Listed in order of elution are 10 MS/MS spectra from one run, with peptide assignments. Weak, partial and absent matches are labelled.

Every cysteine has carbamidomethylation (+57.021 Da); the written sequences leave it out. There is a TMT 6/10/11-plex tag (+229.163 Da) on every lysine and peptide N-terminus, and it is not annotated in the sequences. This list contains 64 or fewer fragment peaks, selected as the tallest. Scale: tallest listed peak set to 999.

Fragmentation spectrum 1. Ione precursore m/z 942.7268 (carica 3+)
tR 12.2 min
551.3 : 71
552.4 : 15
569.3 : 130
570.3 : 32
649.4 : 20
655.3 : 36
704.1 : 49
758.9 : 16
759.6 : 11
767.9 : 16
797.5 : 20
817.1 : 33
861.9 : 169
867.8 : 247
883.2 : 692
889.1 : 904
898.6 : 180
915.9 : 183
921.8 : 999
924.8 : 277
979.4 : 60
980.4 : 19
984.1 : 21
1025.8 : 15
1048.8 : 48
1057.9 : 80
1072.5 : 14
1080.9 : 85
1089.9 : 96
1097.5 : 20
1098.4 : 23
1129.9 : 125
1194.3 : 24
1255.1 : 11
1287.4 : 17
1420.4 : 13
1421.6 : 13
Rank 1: M(ox)GPSGGEGM(ox)EPERRDSQDGSS(ph)YR
How sure: 0.30
Also possible: M(ox)GPSGGEGM(ox)EPERRDSQDGS(ph)SYR (confidence 0.30); M(ox)GPSGGEGM(ox)EPERRDS(ph)QDGSSYR (confidence 0.20); M(ox)GPSGGEGM(ox)EPERRDSQDGSSY(ph)R (confidence 0.05)
Same sequence; the site is what is uncertain.
Matched peaks, taking the likeliest candidate:
  551.3 y5-H3PO4
  552.4 y5-H3PO4 13C
  655.3 y11-H3PO4²⁺
  704.1 y11²⁺
  817.1 y13²⁺
  924.8 b15²⁺
  979.4 y8
  980.4 y8 13C
  1080.9 b18-H2O²⁺ or b18-NH3²⁺
  1089.9 b18²⁺
  1194.3 b10

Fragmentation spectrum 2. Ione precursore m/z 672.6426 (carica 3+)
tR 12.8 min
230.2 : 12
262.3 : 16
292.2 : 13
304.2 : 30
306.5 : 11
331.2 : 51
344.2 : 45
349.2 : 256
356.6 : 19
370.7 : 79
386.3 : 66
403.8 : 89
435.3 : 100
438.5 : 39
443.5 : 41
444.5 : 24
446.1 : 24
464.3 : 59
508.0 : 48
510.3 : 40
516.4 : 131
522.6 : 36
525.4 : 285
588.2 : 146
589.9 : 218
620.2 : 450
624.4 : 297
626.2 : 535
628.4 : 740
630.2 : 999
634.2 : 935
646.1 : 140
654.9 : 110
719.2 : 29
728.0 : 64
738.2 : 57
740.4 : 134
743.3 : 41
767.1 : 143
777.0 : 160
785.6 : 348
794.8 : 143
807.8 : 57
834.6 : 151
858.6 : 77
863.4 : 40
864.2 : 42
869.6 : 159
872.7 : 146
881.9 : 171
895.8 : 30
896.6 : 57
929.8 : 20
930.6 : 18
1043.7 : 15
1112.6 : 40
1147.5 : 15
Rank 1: RGPAEESSS(ph)WRDSSR
How sure: 0.75
Also possible: RGPAEESS(ph)SWRDSSR (confidence 0.15); RGPAEES(ph)SSWRDSSR (confidence 0.05)
Same sequence; the site is what is uncertain.
Matched peaks, taking the likeliest candidate:
  331.2 y3-H2O
  349.2 y3
  370.7 b5²⁺
  386.3 b1
  403.8 y6²⁺
  435.3 b6²⁺
  438.5 y7-H3PO4²⁺
  446.1 y4-H2O
  464.3 y4
  525.4 y9-H3PO4²⁺ or y13³⁺
  589.9 y10-H3PO4²⁺
  620.2 y5
  728.0 b11-H3PO4²⁺
  740.4 b5
  767.1 y14-H3PO4²⁺
  777.0 b11²⁺
  785.6 b12-H3PO4²⁺
  834.6 b12²⁺
  872.7 b14-H3PO4²⁺
  1043.7 b8
  1112.6 b9-H3PO4
  1147.5 y9

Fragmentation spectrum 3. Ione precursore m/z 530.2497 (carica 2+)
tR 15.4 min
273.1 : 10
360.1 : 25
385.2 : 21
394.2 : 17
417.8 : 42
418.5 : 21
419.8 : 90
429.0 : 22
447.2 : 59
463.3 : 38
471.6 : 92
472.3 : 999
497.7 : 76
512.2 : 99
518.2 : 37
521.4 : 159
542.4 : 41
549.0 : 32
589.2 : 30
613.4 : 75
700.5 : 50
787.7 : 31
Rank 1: AAVAASSS(ph)S
How sure: 0.60
Also possible: AAVAASSSS(ph) (confidence 0.35)
Same sequence; the site is what is uncertain.
Matched peaks, taking the likeliest candidate:
  273.1 y2
  360.1 y3
  447.2 y4
  518.2 y5
  521.4 p-H2O²⁺
  542.4 b4
  589.2 y6
  613.4 b5
  700.5 b6

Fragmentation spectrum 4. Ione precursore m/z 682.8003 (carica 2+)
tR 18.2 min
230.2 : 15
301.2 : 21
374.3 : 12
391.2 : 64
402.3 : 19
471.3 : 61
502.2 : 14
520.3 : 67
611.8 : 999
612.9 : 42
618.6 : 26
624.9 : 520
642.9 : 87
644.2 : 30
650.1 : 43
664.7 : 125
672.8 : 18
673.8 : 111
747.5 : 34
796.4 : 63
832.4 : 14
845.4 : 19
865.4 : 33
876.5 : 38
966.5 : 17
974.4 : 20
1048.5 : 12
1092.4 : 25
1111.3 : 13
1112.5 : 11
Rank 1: ATS(ph)FEESER
How sure: 0.98
Also possible: nothing close
Matched peaks:
  301.2 b1
  391.2 y3
  402.3 b2
  471.3 b3-H3PO4
  502.2 y4-H2O
  520.3 y4
  673.8 p-H2O²⁺
  747.5 b5-H3PO4
  796.4 y6
  845.4 b5
  865.4 y7-H3PO4
  876.5 b6-H3PO4
  966.5 y8-H3PO4
  974.4 b6
  1092.4 b8-H3PO4

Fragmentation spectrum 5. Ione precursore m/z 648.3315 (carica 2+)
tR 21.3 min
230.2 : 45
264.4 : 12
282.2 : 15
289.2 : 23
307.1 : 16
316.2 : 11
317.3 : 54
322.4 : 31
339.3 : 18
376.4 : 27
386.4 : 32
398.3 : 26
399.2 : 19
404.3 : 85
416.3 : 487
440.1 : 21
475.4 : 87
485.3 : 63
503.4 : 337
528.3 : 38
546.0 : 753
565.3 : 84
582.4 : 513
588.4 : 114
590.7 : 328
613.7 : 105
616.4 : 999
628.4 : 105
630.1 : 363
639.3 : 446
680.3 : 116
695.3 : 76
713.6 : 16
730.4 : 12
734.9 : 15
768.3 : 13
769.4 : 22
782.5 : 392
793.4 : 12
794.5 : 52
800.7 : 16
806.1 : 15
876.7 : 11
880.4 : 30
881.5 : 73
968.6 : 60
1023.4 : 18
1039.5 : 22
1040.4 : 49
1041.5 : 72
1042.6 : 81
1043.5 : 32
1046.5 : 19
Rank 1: SSVLPS(ph)PSGR
How sure: 0.99
Also possible: nothing close
Matched peaks:
  289.2 a1
  317.3 b1
  376.4 a2
  386.4 b2-H2O
  398.3 y4-H2O
  404.3 b2
  416.3 y4
  475.4 a3
  503.4 b3
  565.3 y5-H2O
  582.4 y6-H3PO4
  588.4 a4
  616.4 b4
  639.3 p-H2O²⁺
  680.3 y6
  695.3 y7-H3PO4
  782.5 b6-H3PO4
  794.5 y8-H3PO4
  880.4 b6
  881.5 y9-H3PO4
  1046.5 b8-H2O

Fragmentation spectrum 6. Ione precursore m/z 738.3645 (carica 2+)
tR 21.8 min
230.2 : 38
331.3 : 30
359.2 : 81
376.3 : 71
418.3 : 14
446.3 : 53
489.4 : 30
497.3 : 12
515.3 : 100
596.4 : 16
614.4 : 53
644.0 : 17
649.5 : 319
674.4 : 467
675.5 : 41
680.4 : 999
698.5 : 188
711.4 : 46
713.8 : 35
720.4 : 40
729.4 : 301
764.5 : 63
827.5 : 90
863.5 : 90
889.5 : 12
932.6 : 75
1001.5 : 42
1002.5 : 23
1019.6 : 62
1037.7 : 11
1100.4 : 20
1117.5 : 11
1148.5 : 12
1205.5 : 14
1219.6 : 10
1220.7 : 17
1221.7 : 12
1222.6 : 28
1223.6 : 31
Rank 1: ESS(ph)VDCLK
How sure: 0.75
Also possible: ES(ph)SVDCLK (confidence 0.20)
Same sequence; the site is what is uncertain.
Matched peaks, taking the likeliest candidate:
  331.3 a1
  359.2 b1
  376.3 y1
  418.3 a2
  446.3 b2
  489.4 y2
  515.3 b3-H3PO4
  614.4 b4-H3PO4
  649.5 y3
  764.5 y4
  827.5 b5
  863.5 y5
  889.5 b6-H3PO4
  932.6 y6-H3PO4
  1002.5 b7-H3PO4
  1019.6 y7-H3PO4

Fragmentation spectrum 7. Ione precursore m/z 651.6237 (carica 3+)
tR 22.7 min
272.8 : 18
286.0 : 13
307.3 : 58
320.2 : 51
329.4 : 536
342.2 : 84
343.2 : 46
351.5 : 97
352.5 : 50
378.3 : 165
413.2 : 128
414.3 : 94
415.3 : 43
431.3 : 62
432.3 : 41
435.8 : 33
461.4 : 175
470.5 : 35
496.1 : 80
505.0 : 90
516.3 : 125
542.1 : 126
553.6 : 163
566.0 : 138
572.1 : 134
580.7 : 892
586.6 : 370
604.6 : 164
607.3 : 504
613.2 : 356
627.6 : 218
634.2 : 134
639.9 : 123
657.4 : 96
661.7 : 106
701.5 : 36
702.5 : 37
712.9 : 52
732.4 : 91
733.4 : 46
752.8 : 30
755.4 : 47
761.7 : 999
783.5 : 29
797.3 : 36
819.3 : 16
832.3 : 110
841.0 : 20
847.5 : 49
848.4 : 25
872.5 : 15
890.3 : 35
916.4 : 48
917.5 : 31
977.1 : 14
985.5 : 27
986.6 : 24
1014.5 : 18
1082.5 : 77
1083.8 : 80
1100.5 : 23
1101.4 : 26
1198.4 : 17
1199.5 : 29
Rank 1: RTTS(ph)PS(ph)SDTDLLDR
How sure: 0.75
Also possible: RTTS(ph)PSS(ph)DTDLLDR (confidence 0.10)
Same sequence; the site is what is uncertain.
Matched peaks, taking the likeliest candidate:
  329.4 b4-H3PO4²⁺
  461.4 b6-H3PO4²⁺
  505.0 b7-H3PO4²⁺
  516.3 y4
  553.6 b7²⁺
  613.2 b9-H3PO4²⁺
  634.2 y11-H3PO4²⁺
  657.4 b4-H3PO4
  661.7 b9²⁺
  732.4 y6
  733.4 y6 13C
  755.4 b4
  783.5 b12-H3PO4²⁺
  832.3 b12²⁺
  841.0 b13-H3PO4²⁺
  847.5 y7
  848.4 y7 13C
  916.4 y8-H2O
  1100.5 y10-H3PO4
  1101.4 y9
  1198.4 y10

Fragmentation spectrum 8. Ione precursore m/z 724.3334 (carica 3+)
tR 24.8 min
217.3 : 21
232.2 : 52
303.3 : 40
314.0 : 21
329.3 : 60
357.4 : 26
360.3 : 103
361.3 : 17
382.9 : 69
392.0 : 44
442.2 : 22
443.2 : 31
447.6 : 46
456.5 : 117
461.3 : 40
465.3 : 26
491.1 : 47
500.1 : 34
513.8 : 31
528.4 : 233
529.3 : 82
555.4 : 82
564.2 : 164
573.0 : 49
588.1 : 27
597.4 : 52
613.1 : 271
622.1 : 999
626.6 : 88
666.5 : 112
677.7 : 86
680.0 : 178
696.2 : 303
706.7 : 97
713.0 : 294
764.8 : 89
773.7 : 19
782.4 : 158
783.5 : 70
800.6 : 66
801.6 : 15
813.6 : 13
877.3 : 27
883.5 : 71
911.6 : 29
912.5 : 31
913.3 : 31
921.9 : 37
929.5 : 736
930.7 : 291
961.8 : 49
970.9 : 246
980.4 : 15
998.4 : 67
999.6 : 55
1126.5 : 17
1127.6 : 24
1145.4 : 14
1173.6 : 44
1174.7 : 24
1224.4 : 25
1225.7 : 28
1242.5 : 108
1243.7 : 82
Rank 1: VPEASSEPFDTSS(ph)PQAGR
How sure: 0.90
Also possible: VPEASSEPFDTS(ph)SPQAGR (confidence 0.10)
Same sequence; the site is what is uncertain.
Matched peaks, taking the likeliest candidate:
  232.2 y2
  303.3 y3
  329.3 b1
  528.4 y5
  529.3 y5 13C
  555.4 b3
  573.0 y11-H3PO4²⁺
  597.4 y6-H3PO4
  622.1 y11²⁺
  626.6 b4
  782.4 y7
  783.5 y7 13C
  800.6 b6
  801.6 b6 13C
  883.5 y8
  911.6 b7-H2O
  921.9 y17²⁺
  929.5 b7
  930.7 b7 13C
  970.9 b16²⁺
  998.4 y9
  1145.4 y10
  1173.6 b9
  1174.7 b9 13C
  1242.5 y11

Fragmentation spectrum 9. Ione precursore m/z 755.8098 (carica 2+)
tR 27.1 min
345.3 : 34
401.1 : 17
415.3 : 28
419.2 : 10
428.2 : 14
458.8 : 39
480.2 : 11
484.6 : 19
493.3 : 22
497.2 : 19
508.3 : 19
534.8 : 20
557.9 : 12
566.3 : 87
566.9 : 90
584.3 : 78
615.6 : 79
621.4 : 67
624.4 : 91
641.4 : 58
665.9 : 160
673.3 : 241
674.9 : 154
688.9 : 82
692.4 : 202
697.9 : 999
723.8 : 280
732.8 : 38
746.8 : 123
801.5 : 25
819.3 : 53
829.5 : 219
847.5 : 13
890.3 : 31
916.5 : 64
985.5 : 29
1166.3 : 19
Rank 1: DYLAHSS(ph)M(ox)DF
How sure: 0.95
Also possible: nothing close
Matched peaks:
  345.3 b1
  415.3 b5²⁺
  428.2 y3
  458.8 b6²⁺
  497.2 y4-H3PO4
  508.3 b2
  534.8 y9-H3PO4²⁺
  566.9 b8-H3PO4²⁺
  584.3 y5-H3PO4
  621.4 b3
  624.4 b9-H3PO4²⁺
  673.3 b9²⁺
  692.4 b4
  746.8 p-H2O²⁺
  801.5 a5
  819.3 y6
  829.5 b5
  890.3 y7
  916.5 b6

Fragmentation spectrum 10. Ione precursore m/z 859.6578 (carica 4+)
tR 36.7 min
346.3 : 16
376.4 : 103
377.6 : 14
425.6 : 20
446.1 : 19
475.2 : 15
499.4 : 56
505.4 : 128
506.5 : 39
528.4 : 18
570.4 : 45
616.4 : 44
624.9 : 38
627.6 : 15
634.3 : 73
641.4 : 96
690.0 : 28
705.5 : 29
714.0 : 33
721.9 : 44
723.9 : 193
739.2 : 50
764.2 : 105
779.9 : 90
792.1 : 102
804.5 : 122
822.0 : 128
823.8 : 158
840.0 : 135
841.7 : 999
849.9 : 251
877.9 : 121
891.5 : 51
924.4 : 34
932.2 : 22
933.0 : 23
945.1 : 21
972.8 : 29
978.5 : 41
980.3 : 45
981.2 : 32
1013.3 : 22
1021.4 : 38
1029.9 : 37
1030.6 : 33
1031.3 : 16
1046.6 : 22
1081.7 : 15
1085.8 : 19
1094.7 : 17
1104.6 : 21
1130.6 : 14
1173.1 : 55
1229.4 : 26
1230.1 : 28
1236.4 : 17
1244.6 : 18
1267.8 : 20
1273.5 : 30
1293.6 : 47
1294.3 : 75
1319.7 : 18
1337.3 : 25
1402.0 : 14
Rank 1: GLVAAYSGDS(ph)DNEEELVERLESEEEK
How sure: 0.90
Also possible: GLVAAYS(ph)GDSDNEEELVERLESEEEK (confidence 0.05)
Same sequence; the site is what is uncertain.
Matched peaks, taking the likeliest candidate:
  376.4 y1
  377.6 y1 13C
  499.4 b3
  505.4 y2
  506.5 y2 13C
  570.4 b4
  616.4 y3-H2O
  634.3 y3
  641.4 b5
  792.1 y17³⁺
  804.5 b6
  891.5 b7
  1029.9 b17²⁺
  1273.5 y19²⁺
  1293.6 b21²⁺
  1337.3 b22²⁺

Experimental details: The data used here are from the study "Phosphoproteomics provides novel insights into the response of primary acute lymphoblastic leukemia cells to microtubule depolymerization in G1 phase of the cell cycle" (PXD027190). Source species: Homo sapiens. RIPA lysis, FASP trypsin/LysC digestion, TMT10-plex labelling, TiO2 and Fe-NTA phosphopeptide enrichment, basic pH RP fractionation into 18 super-fractions, nanoLC C18, Orbitrap Fusion Lumos SPS-MS3. Experimental condition: strain: ALL-5 primary acute lymphoblastic leukemia cells; material: cells (G1 phase, elutriated); health: acute lymphoblastic leukemia; medium: Iscove's Modified Dulbecco's Medium with supplements; extract: phosphopeptide enriched (TiO2 and Fe-NTA). Protease for the digest: trypsin. Mass spectrometer used: Orbitrap Fusion Lumos. Expect fragment mass errors of up to 0.5 m/z.